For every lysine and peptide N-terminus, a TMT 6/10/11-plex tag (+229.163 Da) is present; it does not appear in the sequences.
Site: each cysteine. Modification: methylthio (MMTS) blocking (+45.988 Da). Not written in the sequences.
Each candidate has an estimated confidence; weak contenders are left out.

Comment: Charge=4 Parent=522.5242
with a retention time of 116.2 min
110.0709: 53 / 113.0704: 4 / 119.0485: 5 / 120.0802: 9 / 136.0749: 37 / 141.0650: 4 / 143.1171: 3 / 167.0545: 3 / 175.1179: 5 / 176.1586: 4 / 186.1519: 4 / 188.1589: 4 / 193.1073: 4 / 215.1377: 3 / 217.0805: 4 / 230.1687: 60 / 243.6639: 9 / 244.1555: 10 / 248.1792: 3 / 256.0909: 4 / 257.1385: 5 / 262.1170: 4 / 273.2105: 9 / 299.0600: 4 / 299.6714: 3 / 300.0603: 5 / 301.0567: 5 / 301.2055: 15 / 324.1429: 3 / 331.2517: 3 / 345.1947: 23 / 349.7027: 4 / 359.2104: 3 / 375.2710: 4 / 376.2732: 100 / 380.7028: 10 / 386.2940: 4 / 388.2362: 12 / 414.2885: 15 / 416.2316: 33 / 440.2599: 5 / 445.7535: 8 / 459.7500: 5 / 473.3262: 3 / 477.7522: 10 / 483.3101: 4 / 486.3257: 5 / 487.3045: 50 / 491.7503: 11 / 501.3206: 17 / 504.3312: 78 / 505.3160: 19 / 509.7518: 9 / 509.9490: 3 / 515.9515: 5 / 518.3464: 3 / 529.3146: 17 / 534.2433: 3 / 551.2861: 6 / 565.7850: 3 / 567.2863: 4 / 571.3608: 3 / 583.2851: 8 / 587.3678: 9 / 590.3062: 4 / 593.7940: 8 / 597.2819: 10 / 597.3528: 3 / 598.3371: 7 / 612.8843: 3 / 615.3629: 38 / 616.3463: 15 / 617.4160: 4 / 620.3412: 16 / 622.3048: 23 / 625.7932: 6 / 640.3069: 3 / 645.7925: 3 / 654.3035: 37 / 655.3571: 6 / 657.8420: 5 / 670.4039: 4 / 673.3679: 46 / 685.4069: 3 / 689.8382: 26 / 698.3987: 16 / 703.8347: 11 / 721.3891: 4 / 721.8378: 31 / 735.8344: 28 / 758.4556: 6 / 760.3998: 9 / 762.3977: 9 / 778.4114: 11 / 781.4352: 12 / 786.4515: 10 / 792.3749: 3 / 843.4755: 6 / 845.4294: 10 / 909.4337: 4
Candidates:
1. ALSNM[+15.9949]M[+15.9949]HFGGYIQK, confident, 99%
Modifications: oxidation on M5 and oxidation on M6
Error: -3.3 ppm
Share of listed intensity explained: 54%
Backbone bonds with an ion: 12 of 13
Measured neutral mass: 2086.068 Da
Stretches of unproven order: H7-F8
Ion assignments: 376.2732 = y1 | 504.3312 = y2 | 230.1687 = whole tag | 110.0709 = immonium H | 487.3045 = y2-NH3 | 615.3629 = b4 | 136.0749 = immonium Y | 654.3035 = b10^2+ | 735.8344 = b11^2+ | 501.3206 = b3 | 698.3987 = b5-CH4SO | 301.2055 = b1 | 414.2885 = b2 | 597.2819 = b8^2+ | 244.1555 = y2-NH3^2+ | 845.4294 = b6-CH4SO | 120.0802 = immonium F | 273.2105 = a1 | 762.3977 = b5 | 587.3678 = a4 | 598.3371 = b4-NH3 | 625.7932 = b9^2+ | 483.3101 = b3-H2O | 909.4337 = b6 | 386.2940 = a2 | 617.4160 = y3 | 262.1170 = internal FGG | 645.7925 = b10-NH3^2+ | 473.3262 = a3 | 597.3528 = b4-H2O | 792.3749 = b12^2+

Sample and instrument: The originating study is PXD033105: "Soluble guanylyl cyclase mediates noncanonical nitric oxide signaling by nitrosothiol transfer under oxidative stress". Organisms in this study: Mus musculus and Rattus norvegicus. For digestion, trypsin was used. Acquisition was done on Q Exactive HF.